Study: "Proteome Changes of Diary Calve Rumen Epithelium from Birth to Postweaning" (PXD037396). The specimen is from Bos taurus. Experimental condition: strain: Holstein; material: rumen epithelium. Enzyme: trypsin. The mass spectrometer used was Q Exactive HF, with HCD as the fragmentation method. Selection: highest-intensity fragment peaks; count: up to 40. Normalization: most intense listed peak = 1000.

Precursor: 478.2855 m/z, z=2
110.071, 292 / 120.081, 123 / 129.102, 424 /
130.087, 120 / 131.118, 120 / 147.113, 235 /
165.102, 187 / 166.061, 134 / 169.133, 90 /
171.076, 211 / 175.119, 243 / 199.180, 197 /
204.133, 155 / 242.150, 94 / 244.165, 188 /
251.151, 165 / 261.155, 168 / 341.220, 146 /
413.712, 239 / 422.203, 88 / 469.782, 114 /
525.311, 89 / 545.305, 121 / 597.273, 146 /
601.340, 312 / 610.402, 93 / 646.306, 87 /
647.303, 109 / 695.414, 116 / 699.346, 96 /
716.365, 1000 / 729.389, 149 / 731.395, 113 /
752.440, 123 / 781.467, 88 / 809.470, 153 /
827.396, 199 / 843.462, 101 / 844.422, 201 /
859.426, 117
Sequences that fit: {"RPITGLGGGK": "90%"}
Calculated monoisotopic mass: 954.5611 Da; Error: -4.8 ppm; Share of listed intensity explained: 23%; Backbone bonds with an ion: 4 of 9; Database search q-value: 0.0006; From protein: Four and a half LIM domains protein 3 (FHL3, Q3ZBI6); Species: Bos taurus; Order not shown by the fragments: R1-G5, L6-G7
Peak annotations: 147.113 = y1 | 204.133 = y2 | 261.155 = y3 | 525.311 = b5 | 695.414 = b7 | 752.440 = b8 | 809.470 = b9 | 129.102 = y1-H2O | 130.087 = y1-NH3 | 781.467 = a9